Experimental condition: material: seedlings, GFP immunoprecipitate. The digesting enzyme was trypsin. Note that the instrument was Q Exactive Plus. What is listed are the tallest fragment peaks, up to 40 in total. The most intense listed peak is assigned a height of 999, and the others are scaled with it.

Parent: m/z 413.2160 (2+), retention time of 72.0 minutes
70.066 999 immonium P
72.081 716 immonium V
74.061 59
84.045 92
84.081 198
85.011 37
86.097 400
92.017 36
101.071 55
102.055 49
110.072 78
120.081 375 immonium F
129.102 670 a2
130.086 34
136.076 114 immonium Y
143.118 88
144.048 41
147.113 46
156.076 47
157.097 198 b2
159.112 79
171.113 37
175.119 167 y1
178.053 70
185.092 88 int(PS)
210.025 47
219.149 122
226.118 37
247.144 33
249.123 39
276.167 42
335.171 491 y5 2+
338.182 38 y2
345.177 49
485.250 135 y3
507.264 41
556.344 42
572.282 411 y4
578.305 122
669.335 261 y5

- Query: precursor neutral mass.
  The calculation (m/z − 1.00728) × 2 returns 824.417 Da.

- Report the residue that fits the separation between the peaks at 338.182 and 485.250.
  Taking the difference yields 147.068, in agreement with phenylalanine (F), residue mass 147.068.

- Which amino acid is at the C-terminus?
  Arginine [R].

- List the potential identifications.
  1. GVPSFYR, confident, 99%